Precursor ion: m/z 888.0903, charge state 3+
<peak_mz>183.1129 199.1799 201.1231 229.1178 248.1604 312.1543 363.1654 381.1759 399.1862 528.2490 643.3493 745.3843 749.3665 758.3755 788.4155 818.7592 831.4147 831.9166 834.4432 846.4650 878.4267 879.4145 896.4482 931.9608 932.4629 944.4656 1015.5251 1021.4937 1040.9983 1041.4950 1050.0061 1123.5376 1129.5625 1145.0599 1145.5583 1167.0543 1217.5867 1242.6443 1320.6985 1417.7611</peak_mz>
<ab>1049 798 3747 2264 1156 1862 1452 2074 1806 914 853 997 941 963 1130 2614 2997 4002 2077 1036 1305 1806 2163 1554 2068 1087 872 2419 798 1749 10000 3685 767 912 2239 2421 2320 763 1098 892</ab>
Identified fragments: no ion series assigned
Putative IDs: unassigned

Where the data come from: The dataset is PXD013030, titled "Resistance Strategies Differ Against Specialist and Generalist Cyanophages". Sample conditions: organism: Synechococcus; treatment: cyanophage infection. The proteins were cleaved with trypsin. MS/MS on Q Exactive, fragmentation by HCD.